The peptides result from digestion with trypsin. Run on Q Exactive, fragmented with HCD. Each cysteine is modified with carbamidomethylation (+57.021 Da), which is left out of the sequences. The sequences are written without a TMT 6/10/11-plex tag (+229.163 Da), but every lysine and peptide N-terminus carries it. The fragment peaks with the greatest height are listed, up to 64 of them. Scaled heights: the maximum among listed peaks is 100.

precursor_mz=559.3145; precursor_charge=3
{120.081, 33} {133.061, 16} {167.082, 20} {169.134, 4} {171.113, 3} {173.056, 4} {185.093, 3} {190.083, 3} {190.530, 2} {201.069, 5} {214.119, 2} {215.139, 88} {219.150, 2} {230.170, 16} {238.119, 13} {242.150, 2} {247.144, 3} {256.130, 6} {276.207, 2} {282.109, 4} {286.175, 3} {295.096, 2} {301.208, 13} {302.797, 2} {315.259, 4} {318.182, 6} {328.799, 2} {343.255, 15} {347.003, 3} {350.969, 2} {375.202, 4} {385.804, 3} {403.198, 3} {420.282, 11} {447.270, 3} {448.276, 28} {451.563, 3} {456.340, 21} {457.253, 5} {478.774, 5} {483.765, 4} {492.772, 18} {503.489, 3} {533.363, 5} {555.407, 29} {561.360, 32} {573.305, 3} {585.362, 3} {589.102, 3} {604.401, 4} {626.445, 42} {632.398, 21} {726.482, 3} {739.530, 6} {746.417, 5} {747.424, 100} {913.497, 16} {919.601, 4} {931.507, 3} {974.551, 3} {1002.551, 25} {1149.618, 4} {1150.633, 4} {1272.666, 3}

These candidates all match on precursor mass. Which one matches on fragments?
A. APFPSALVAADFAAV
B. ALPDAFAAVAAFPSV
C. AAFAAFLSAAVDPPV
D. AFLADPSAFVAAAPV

AFLADPSAFVAAAPV, labeled D.

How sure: 0.99
Ions assigned:
- 120.08: immonium F
- 167.08: int. PS-H2O
- 171.11: int. VA
- 185.09: int. PS
- 214.12: int. AAA
- 215.14: y2
- 219.15: int. FV-CO
- 230.17: tag ion
- 238.12: int. PSA-H2O
- 242.15: int. VAA
- 247.14: int. FV
- 256.13: int. PSA
- 286.18: y3
- 301.21: b1
- 318.18: int. AFV
- 403.20: int. PSAF
- 420.28: a2
- 448.28: b2
- 533.36: a3
- 561.36: b3
- 573.31: int. PSAFVA
- 604.40: a4
- 632.40: b4
- 747.42: b5
- 913.50: b7-H2O
- 931.51: b7
- 974.55: a8
- 1002.55: b8
- 1149.62: b9